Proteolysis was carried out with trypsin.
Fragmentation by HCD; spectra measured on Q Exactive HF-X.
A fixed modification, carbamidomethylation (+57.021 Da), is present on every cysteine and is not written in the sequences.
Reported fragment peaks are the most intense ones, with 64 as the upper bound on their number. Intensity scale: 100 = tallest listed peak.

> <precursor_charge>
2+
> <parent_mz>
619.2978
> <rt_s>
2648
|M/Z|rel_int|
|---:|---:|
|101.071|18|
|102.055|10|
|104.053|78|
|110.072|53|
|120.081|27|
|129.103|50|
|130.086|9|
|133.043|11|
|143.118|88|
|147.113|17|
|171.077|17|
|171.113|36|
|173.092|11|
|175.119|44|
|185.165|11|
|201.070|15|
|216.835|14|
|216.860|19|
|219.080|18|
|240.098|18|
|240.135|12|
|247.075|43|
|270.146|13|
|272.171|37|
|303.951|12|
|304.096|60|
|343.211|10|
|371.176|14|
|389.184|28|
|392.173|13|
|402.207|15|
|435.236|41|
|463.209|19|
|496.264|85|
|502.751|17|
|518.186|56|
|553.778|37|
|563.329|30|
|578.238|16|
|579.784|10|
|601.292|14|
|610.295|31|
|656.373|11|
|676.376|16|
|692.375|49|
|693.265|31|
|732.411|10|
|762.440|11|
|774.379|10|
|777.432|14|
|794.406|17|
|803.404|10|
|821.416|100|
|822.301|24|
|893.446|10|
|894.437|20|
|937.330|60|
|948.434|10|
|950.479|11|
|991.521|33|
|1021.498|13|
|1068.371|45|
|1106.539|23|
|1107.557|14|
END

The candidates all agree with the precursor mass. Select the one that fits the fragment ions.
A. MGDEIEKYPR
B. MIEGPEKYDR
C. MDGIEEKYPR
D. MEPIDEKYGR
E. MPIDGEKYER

Answer: C
b and y ions matched to peaks: 8 for A, 4 for B, 12 for C, 3 for D and 3 for E.

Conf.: 0.99
Fragment annotation:
m/z 175.119: y1 +R
m/z 272.171: y2 +P
m/z 435.236: y3 +Y
m/z 563.329: y4 +K
m/z 692.375: y5 +E
m/z 821.416: y6 +E
m/z 991.521: y8 +GI
m/z 496.264: y8++
m/z 1106.539: y9 +D
m/z 553.778: y9++
m/z 247.075: b2 +MD
m/z 304.096: b3 +G
m/z 803.404: y6-H2O
m/z 402.207: y6-H2O++
m/z 219.080: a2
m/z 610.295: precursor-H2O++
m/z 102.055: Imm-E
m/z 104.053: Imm-M
Probable second peptide in the scan: GIMDEDDACGR [z=2] - b2 171.113, y3 392.173, y4 463.209, y5 578.238, y6 693.265, y7 822.301, y8 937.330, y9 1068.371